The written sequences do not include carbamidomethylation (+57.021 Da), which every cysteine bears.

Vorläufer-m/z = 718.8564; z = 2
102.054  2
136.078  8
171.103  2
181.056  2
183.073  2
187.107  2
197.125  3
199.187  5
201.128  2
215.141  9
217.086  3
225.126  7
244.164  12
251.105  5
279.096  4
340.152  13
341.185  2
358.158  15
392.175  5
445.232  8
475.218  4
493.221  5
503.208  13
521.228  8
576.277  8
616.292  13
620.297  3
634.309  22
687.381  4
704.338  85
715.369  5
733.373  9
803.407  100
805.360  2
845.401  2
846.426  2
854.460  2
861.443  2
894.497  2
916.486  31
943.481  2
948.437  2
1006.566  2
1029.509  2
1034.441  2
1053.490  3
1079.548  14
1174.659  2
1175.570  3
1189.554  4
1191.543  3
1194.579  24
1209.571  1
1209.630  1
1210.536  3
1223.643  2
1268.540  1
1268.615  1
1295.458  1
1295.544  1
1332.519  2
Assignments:
| m/z | ion |
|---|---|
| 244.164 | y2 +PK |
| 445.232 | y4 +SN |
| 576.277 | y5 +M |
| 704.338 | y7 +GA |
| 803.407 | y8 +V |
| 916.486 | y9 +L |
| 1079.548 | y10 +Y |
| 1194.579 | y11 +D |
| 358.158 | b3 +ELD |
| 521.228 | b4 +Y |
| 634.309 | b5 +L |
| 733.373 | b6 +V |
| 861.443 | b8 +GA |
| 341.185 | y3-17 |
| 225.126 | b2-18 |
| 340.152 | b3-18 |
| 503.208 | b4-18 |
| 616.292 | b5-18 |
| 715.369 | b6-18 |
| 102.054 | a1 |
| 215.141 | a2 |
| 279.096 | DY internal |
| 136.078 | Imm-Y |
Assignment: ELDYLVGAMSNPK (0.99)
Formula: C63H101N15O21S
Precursor error: -2.4 ppm
Explained intensity: 80%
From protein: Phosphoglycerate kinase (CEY00_Acc21567, A0A2R6PR64)
Neutral mass: 1435.698 Da
Order not shown by the fragments: E1-L2, G7-A8, S10-N11, P12-K13

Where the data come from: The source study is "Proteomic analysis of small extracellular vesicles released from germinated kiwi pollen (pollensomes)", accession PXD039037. The sample derives from Actinidia chinensis. Conditions of this sample: material: extracellular vesicles from pollen; treatment: germinated pollen; medium: germination medium (10% sucrose, boric acid, calcium nitrate). Digested with trypsin. The mass spectrometer used for acquisition was TripleTOF 6600.